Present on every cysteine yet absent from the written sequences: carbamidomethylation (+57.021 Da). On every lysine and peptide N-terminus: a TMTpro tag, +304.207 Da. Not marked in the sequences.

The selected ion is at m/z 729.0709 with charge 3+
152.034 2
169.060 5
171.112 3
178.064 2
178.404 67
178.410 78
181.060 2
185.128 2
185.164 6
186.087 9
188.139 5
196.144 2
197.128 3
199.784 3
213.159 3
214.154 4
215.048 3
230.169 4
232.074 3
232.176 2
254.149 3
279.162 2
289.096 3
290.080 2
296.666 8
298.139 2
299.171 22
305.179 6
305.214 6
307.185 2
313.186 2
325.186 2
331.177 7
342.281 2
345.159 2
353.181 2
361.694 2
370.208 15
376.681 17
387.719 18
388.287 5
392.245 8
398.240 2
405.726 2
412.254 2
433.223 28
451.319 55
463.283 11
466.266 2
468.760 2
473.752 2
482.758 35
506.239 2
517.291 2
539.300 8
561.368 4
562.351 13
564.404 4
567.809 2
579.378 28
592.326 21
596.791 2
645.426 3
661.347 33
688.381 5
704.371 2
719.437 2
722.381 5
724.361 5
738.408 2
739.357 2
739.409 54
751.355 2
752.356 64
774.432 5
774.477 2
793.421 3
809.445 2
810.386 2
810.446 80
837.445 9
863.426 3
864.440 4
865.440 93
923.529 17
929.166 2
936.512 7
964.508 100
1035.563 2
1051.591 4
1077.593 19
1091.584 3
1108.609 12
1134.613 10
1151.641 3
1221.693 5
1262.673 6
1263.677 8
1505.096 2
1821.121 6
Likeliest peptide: SAECLVIGQIACQK
Match confidence: firm
Modified residues: only the fixed ones
Molecular formula: C81[13C]14H163N21[15N]4O28S2
Explained intensity: 63%
Protein: Selenocysteine-specific elongation factor (EEFSEC, P57772)
Residues: 127-140
Observed mass: 2184.191 Da
Order not shown by the fragments: none
Peak assignments: 171.112 (internal IG), 185.128 (internal IA), 185.164 (internal LV-CO), 186.087 (internal GQ), 213.159 (internal LV), 232.074 (internal AC), 289.096 (internal CQ), 290.080 (internal EC), 299.171 (internal IGQ), 305.214 (cleaved tag), 313.186 (internal QIA), 345.159 (internal IAC), 361.694 (y3-NH3++), 370.208 (y3++), 392.245 (b1+), 398.240 (internal VIGQ), 405.726 (y4++), 412.254 (internal IGQI), 451.319 (y1+), 463.283 (b2+), 561.368 (y2-H2O+), 562.351 (y2-NH3+), 579.378 (y2+), 592.326 (b3+), 722.381 (y3-NH3+), 724.361 (a4+), 739.409 (y3+), 752.356 (b4+), 793.421 (y4-NH3+), 810.446 (y4+), 837.445 (a5+), 865.440 (b5+), 923.529 (y5+), 936.512 (a6+), 964.508 (b6+), 1051.591 (y6+), 1077.593 (b7+), 1091.584 (y7-NH3+), 1108.609 (y7+), 1134.613 (b8+), 1221.693 (y8+), 1262.673 (b9+), 1263.677 (b9+ 13C)

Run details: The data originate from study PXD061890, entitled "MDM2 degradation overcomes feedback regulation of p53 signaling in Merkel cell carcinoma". The sample derives from Homo sapiens. Proteins were digested with trypsin. Fragmentation by HCD; spectra measured on Orbitrap Fusion Lumos.